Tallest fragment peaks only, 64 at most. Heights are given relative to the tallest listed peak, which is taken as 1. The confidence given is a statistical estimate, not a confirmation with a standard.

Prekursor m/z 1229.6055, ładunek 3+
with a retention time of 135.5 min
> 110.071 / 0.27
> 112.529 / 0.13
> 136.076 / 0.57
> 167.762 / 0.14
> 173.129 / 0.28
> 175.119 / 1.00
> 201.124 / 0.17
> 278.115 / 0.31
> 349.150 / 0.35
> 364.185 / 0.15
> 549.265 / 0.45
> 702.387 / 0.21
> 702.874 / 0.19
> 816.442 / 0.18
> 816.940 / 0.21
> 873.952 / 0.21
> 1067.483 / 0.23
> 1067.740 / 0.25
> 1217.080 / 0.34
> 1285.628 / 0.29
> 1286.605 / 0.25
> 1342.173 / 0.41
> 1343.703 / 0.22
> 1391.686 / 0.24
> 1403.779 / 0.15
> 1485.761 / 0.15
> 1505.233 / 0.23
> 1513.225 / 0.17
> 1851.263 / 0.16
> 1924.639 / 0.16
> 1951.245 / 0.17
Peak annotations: [(175.119, "y1 +R"), (702.387, "y12++"), (816.442, "y14++ +LD"), (873.952, "y15++ +D"), (1217.080, "y22++"), (1285.628, "y23++ +H"), (1342.173, "y24++ +L"), (1391.686, "y25++ +V"), (1513.225, "y27++ +QD"), (201.124, "b2 +SL"), (364.185, "b3 +Y"), (549.265, "b5 +NA"), (173.129, "a2"), (278.115, "int(YN)"), (349.150, "int(YNA)"), (110.071, "H immonium"), (136.076, "Y immonium"), (816.940, "y14++ isotope")]
Putative peptide: SLYNALQDVLHSVQGEADDLDEARELTLSTIDR (90%)
Chemical formula: C156H252N44O59
Calculated mass: 3685.8071 Da
Error: -3.4 ppm
Backbone bonds with an ion: 12 of 32
Neutral mass: 3685.795 Da

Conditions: Material from Haloferax volcanii was analysed. Sample details: material: cytoplasmic extract, nickel affinity eluate; extract: His6-tag co-affinity isolation, tryptic digest. Digest: trypsin. Peptides were fragmented with HCD and the spectra were recorded on LTQ Orbitrap Velos.